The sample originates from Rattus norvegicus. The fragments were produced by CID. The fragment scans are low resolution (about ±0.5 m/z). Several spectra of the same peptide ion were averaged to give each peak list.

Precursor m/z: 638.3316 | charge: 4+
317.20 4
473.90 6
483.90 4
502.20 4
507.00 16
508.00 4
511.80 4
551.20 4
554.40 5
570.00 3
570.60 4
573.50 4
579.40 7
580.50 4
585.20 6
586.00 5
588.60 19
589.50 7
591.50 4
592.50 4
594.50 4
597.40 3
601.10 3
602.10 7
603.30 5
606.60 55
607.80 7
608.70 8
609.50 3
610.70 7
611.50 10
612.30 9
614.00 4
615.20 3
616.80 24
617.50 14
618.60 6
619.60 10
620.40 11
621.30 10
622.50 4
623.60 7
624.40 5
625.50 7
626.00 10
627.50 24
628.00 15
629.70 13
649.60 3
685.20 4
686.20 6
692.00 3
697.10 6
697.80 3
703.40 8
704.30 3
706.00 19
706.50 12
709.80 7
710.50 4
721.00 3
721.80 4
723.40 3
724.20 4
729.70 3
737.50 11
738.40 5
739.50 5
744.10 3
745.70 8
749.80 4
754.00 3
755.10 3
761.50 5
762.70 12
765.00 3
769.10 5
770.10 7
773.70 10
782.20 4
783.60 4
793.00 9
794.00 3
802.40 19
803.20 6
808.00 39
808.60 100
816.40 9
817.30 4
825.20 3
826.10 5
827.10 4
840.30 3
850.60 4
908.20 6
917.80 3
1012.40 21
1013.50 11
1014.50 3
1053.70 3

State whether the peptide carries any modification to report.
No, nothing to report.

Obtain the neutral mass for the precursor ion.
M = (m/z − 1.00728) × 4 = 2549.297 Da.

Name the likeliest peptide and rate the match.
KHDNIKDDSEDLKPVIDGVDGIK
Assignment confidence: 0.99

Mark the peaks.
317.20 = y3 +GIK, 703.40 = y7, 816.40 = y8 +I, 1012.40 = y10 +PV, 507.00 = y10++, 627.50 = y12++ +LK, 793.00 = y15++ +SED, 762.70 = y21+++, 808.00 = y22+++ +H, 706.00 = b12++, 616.80 = b16+++, 745.70 = b20+++, 704.30 = y7 M+1, 817.30 = y8 M+1, 1013.50 = y10 M+1

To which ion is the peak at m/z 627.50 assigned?
The peak at m/z 627.50 comes from y12++, that is, the last 12 residues (LKPVIDGVDGIK), charge 2+.

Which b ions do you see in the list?
b12, b16 and b20.

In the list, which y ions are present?
y3, y7, y8, y10, y12, y15, y21 and y22.